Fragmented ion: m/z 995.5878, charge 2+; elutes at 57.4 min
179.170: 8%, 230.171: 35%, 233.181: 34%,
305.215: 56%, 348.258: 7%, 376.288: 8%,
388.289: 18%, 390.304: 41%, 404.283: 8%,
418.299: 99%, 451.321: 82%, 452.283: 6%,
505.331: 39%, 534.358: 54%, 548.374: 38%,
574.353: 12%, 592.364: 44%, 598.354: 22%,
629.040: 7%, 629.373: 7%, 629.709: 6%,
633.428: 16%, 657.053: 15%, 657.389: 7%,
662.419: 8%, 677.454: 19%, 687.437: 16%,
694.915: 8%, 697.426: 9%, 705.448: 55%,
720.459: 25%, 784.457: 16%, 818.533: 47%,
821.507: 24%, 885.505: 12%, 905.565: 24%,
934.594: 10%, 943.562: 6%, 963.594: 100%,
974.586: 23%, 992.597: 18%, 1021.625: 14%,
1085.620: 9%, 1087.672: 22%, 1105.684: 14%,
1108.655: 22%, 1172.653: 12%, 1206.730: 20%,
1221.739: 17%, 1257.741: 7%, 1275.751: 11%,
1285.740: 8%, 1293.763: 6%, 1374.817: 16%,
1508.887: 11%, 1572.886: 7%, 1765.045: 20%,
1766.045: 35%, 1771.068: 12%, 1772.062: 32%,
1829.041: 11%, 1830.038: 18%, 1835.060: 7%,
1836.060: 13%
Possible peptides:
1) [TMTpro]-ISSILSSLTSVM[Oxidation]K[TMTpro] [very likely]
Calculated mass: 1989.1677 Da
Bond coverage: 12 of 12
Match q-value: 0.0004
Organism: Homo sapiens
Observed mass: 1989.161 Da
Annotation:
179.170: 8% = n/a, 230.171: 35% = n/a, 233.181: 34% = n/a,
305.215: 56% = intact tag, 348.258: 7% = n/a, 376.288: 8% = n/a,
388.289: 18% = n/a, 390.304: 41% = a1, 404.283: 8% = n/a,
418.299: 99% = b1, 451.321: 82% = y1, 452.283: 6% = n/a,
505.331: 39% = b2, 534.358: 54% = y2-64, 548.374: 38% = n/a,
574.353: 12% = b3-18, 592.364: 44% = b3, 598.354: 22% = y2,
629.040: 7% = n/a, 629.373: 7% = n/a, 629.709: 6% = n/a,
633.428: 16% = y3-64, 657.053: 15% = n/a, 657.389: 7% = n/a,
662.419: 8% = n/a, 677.454: 19% = a4, 687.437: 16% = b4-18,
694.915: 8% = n/a, 697.426: 9% = y3, 705.448: 55% = b4,
720.459: 25% = y4-64, 784.457: 16% = y4, 818.533: 47% = b5,
821.507: 24% = y5-64, 885.505: 12% = y5, 905.565: 24% = b6,
934.594: 10% = y6-64, 943.562: 6% = n/a, 963.594: 100% = precursor-64^2+,
974.586: 23% = b7-18, 992.597: 18% = b7, 1021.625: 14% = y7-64,
1085.620: 9% = y7, 1087.672: 22% = b8-18, 1105.684: 14% = b8,
1108.655: 22% = y8-64, 1172.653: 12% = y8, 1206.730: 20% = b9,
1221.739: 17% = y9-64, 1257.741: 7% = n/a, 1275.751: 11% = b10-18,
1285.740: 8% = y9, 1293.763: 6% = b10, 1374.817: 16% = b11-18,
1508.887: 11% = y12-64, 1572.886: 7% = y12, 1765.045: 20% = n/a,
1766.045: 35% = n/a, 1771.068: 12% = n/a, 1772.062: 32% = n/a,
1829.041: 11% = n/a, 1830.038: 18% = n/a, 1835.060: 7% = n/a,
1836.060: 13% = n/a

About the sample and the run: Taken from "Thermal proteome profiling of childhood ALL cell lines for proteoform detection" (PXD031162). The analysed material came from Homo sapiens. Recorded for this sample: material: cells; health: childhood B cell precursor acute lymphoblastic leukemia; extract: soluble protein after heat treatment; fraction: 56. Digestion enzyme: trypsin. The spectra come from Q Exactive HF, and fragmentation was by HCD.